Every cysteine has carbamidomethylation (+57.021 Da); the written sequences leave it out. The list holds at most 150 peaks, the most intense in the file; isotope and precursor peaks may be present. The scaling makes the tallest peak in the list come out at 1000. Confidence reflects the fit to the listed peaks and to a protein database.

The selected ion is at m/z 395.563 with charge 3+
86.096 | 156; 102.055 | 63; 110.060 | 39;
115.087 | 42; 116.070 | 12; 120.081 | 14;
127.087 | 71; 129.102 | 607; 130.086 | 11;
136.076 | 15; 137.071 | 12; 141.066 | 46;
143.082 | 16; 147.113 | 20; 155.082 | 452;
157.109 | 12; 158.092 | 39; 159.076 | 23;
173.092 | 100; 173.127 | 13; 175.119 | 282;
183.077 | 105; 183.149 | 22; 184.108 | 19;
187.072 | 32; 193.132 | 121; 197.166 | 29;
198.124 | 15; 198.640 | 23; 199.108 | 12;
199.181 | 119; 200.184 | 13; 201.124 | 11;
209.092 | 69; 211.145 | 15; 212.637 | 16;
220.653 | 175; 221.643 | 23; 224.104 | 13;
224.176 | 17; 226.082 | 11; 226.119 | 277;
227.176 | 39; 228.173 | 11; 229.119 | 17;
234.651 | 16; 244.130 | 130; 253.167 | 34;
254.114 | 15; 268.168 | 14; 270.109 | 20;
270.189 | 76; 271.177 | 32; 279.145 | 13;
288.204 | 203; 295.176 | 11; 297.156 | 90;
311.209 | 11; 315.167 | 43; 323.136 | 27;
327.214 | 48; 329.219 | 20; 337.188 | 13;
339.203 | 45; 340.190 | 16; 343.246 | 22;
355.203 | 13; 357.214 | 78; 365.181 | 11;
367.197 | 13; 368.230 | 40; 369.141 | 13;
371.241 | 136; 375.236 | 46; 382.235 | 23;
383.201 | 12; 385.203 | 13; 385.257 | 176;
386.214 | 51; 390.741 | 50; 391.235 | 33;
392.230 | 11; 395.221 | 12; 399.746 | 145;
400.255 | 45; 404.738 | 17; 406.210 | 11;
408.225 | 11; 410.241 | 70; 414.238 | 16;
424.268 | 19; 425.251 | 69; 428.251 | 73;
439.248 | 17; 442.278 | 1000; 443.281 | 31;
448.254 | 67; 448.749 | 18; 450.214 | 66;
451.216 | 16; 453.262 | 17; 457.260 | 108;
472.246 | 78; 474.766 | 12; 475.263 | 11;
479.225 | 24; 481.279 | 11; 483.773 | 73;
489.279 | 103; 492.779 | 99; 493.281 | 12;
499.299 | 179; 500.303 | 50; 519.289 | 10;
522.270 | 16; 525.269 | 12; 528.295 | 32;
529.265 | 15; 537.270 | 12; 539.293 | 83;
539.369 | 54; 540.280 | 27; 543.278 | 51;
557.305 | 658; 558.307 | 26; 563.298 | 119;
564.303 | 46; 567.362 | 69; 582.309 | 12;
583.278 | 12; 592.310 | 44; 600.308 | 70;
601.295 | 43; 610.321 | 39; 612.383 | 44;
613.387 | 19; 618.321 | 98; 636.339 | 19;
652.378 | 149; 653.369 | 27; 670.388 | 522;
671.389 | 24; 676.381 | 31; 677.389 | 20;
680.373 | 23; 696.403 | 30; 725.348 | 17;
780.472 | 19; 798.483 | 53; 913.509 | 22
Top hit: LRTPVENSLR (prob. 0.99)
Chemical formula: C50H89N17O16
Theoretical neutral mass: 1183.6673 Da
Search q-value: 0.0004
Neutral mass: 1183.667 Da
Order taken from the database: L1-T3
Fragment ions:
- 175.119: y1
- 288.204: y2
- 86.096: immonium L/I
- 371.241: b3
- 489.279: y4
- 618.321: y5
- 127.087: b2-NH3(2+)
- 600.308: y5-H2O
- 567.362: b5
- 102.055: immonium E
- 539.369: a5
- 375.236: y3
- 601.295: y5-NH3
- 158.092: y1-NH3
- 253.167: b2-NH3
- 271.177: y2-NH3
- 696.403: b6
- 343.246: a3
- 340.190: b6-NH3(2+)
- 234.651: b4(2+)
- 157.109: y1-H2O
Apparently also in the isolation window: EAADKLDGPLR, charge 3, m/z 395.55; its peaks: y3 385.257, y4 442.278, y5 557.305, y6 670.388, y7 798.483, y8 913.509

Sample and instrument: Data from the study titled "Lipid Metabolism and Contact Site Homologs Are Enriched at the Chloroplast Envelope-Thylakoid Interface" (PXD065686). Sample origin: Lathyrus oleraceus. Sample conditions: material: chloroplast membrane fraction; extract: sucrose gradient membrane fraction, in-gel tryptic digest. Proteins were digested with trypsin. Data were collected on Orbitrap Eclipse.